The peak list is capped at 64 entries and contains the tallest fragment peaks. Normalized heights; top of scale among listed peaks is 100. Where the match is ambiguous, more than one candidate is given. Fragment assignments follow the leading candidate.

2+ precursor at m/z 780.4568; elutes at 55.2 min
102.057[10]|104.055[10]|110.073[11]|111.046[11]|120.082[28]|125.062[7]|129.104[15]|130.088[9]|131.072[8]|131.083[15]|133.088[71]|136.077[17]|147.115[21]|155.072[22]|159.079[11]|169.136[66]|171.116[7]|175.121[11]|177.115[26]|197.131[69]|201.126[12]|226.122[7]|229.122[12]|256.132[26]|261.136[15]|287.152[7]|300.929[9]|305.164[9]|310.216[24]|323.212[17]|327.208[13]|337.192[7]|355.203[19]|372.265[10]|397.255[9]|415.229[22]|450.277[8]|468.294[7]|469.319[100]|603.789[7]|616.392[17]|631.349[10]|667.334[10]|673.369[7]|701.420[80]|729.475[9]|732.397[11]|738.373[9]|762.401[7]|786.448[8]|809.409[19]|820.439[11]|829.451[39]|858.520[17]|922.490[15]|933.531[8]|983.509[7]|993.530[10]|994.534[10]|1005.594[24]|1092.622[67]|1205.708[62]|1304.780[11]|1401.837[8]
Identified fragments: 469.319 (y4); 701.420 (y12++); 197.131 (internal PV); 1092.622 (y9); 169.136 (internal PV-CO); 1205.708 (y10); 120.082 (imm F); 256.132 (b3); 1005.594 (y8); 310.216 (internal PVL); 147.115 (y1); 355.203 (b4); 616.392 (y5); 858.520 (y7); 323.212 (internal PPK); 129.104 (y1-H2O); 131.083 (a2); 327.208 (a4); 201.126 (internal LS); 1304.780 (y11); 159.079 (b2); 372.265 (y3); 102.057 (imm E); 729.475 (y6); 130.088 (y1-NH3); 1401.837 (y12); 450.277 (b5-H2O); 673.369 (internal PVLSFE); 337.192 (b4-H2O)
Call: SAPVLSFEIFPPKK
Estimated confidence: 0.99
Also possible: nothing close
Modified residues: none; Chemical formula: C76H118N16O19; Mass error: +14.8 ppm; Intensity explained: 62%; Bonds covered: 11 of 13; Neutral mass: 1558.899 Da; Residues the ladder does not order: S1-A2, P12-K13

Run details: Conditions of this sample: material: bacterial cells; medium: meat simulation medium; time: exponential growth phase. enzyme=trypsin. Fragmentation: HCD; instrument: Q Exactive HF-X.